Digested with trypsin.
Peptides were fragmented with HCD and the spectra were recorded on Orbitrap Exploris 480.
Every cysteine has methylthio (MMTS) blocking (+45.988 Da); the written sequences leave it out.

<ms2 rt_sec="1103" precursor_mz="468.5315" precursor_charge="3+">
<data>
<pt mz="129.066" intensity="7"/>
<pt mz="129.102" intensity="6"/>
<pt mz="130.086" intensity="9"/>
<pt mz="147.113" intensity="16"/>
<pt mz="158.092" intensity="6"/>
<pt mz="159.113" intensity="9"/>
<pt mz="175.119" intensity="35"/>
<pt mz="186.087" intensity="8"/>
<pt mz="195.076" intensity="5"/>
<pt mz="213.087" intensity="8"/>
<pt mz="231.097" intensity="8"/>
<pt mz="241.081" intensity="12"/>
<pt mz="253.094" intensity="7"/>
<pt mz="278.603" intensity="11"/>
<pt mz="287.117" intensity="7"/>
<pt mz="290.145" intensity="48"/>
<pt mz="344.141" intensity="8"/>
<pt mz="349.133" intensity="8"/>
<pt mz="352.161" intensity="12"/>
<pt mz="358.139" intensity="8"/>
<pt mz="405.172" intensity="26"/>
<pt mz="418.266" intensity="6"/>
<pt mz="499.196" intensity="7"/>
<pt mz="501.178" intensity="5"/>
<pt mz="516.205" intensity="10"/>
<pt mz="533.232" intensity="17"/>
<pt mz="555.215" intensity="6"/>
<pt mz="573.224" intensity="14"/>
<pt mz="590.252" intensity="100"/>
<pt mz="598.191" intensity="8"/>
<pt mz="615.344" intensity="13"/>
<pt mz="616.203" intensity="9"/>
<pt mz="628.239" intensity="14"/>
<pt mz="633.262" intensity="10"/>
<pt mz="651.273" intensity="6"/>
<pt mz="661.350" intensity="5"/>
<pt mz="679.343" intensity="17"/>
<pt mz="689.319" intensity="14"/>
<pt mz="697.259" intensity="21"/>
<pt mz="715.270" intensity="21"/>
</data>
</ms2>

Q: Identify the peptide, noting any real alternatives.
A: VDHM[Oxidation]ESVGQDDR (confidence 99%)

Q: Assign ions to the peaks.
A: y1-NH3 = 158.092 | y1 = 175.119 | internal GQ = 186.087 | internal DH = 253.094 | y5-NH3²⁺ = 287.117 | y2 = 290.145 | b6-H2O²⁺ = 349.133 | b3 = 352.161 | b6²⁺ = 358.139 | y3 = 405.172 | b4 = 499.196 | internal HM[Oxidation]ES = 501.178 | y4-NH3 = 516.205 | y4 = 533.232 | y5-NH3 = 573.224 | y5 = 590.252 | b5 = 628.239 | b6-CH4SO = 651.273 | y6 = 689.319 | b6-H2O = 697.259 | b6 = 715.270

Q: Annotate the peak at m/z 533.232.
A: m/z 533.232 is y4: the last 4 residues (QDDR), charge 1+.